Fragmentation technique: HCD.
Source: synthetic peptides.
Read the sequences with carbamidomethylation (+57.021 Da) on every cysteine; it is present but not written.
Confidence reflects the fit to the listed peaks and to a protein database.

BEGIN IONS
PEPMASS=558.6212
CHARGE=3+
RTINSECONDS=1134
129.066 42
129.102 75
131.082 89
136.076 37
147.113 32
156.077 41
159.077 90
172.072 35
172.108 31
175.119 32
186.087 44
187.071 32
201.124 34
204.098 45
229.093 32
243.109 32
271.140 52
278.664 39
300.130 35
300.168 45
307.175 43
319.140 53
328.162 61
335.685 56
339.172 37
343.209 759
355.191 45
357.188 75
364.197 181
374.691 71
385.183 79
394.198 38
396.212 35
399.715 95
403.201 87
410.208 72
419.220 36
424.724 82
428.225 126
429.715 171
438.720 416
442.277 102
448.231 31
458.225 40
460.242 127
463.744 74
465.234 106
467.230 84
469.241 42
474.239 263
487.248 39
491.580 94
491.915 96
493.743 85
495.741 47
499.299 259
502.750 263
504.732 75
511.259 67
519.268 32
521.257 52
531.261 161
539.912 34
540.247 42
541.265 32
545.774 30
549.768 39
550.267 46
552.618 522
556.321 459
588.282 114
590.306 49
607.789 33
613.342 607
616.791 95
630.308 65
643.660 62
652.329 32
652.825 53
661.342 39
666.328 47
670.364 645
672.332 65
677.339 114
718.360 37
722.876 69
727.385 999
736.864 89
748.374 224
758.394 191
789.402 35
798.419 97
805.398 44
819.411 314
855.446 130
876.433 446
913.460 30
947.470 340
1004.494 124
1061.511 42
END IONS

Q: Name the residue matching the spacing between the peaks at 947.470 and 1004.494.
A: The gap is 57.024, which matches glycine (G), residue mass 57.021.

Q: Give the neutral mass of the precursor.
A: Taking the proton mass 1.00728 off the m/z and then multiplying by 3 gives 1672.842 Da.

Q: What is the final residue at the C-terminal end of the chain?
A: Arginine (R).

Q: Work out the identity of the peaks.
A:
mz,ion
175.119,y1
343.209,y3
172.108,y3²⁺
442.277,y4
499.299,y5
556.321,y6
278.664,y6²⁺
613.342,y7
307.175,y7²⁺
670.364,y8
335.685,y8²⁺
727.385,y9
364.197,y9²⁺
798.419,y10
399.715,y10²⁺
855.446,y11
428.225,y11²⁺
463.744,y12²⁺
722.876,y17²⁺
758.394,y18²⁺
159.077,b2
677.339,b7
339.172,b7²⁺
748.374,b8
374.691,b8²⁺
819.411,b9
410.208,b9²⁺
876.433,b10
438.720,b10²⁺
947.470,b11
474.239,b11²⁺
1004.494,b12
502.750,b12²⁺
1061.511,b13
531.261,b13²⁺
588.282,b15²⁺
616.791,b16²⁺
666.328,b17²⁺
429.715,b10-H2O²⁺
465.234,b11-H2O²⁺
493.743,b12-H2O²⁺
607.789,b16-H2O²⁺
131.082,a2
552.618,prec-H2O³⁺
129.066,int AG
172.072,int GGG
186.087,int GAG
229.093,int GGGG
243.109,int GAGG
271.140,int AAAG
448.231,int AGRY
136.076,immonium Y

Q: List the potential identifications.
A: SAAGRYAAAGAGGGGGVPAR (99%)

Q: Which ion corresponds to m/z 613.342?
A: m/z 613.342 is labelled y7, which refers to the last 7 residues (GGGVPAR), charge 1+.

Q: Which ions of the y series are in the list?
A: y1, y3, y4, y5, y6, y7, y8, y9, y10, y11, y12, y17 and y18.

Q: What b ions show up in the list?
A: b2, b7, b8, b9, b10, b11, b12, b13, b15, b16 and b17.

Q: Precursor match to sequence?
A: We calculate m/z 558.6204, so the error is +1.4 ppm.